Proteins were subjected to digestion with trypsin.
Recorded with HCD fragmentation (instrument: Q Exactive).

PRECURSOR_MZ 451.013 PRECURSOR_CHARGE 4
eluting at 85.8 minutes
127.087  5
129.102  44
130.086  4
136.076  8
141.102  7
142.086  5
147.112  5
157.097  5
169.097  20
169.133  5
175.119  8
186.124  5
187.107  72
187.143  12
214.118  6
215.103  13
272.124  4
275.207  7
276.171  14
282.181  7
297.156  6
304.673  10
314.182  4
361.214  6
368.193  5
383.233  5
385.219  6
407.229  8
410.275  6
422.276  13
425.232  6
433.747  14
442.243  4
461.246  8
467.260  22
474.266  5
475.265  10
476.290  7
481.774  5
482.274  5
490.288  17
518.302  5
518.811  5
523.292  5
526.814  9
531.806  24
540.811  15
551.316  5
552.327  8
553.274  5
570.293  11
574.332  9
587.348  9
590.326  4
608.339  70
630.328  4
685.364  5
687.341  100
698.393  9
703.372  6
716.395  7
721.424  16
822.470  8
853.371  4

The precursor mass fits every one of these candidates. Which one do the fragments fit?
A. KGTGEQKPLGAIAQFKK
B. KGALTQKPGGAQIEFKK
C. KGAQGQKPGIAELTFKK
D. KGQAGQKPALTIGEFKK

Which one? D, KGQAGQKPALTIGEFKK. Matching b and y ions: 4 for A, 6 for B, 10 for C and 19 for D.

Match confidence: 0.99
Matched peaks: 608.34 -> y5, 129.10 -> y1-H2O, 531.81 -> b11-H2O(2+), 169.10 -> b2-NH3, 490.29 -> b10(2+), 721.42 -> y6, 540.81 -> b11(2+), 276.17 -> int(FK), 433.75 -> b9(2+), 422.28 -> y3, 570.29 -> b6, 304.67 -> y5(2+), 698.39 -> b7, 822.47 -> y7, 552.33 -> y10(2+), 282.18 -> int(PAL), 275.21 -> y2, 361.21 -> y6(2+), 385.22 -> b4, 425.23 -> b9-NH3(2+), 410.28 -> int(KPAL), 297.16 -> b3-NH3, 551.32 -> y4, 147.11 -> y1, 368.19 -> b4-NH3, 186.12 -> b2, 553.27 -> b6-NH3, 482.27 -> b10-NH3(2+) 13C, 481.77 -> b10-NH3(2+), 314.18 -> b3, 130.09 -> y1-NH3, 442.24 -> b5, 590.33 -> y5-H2O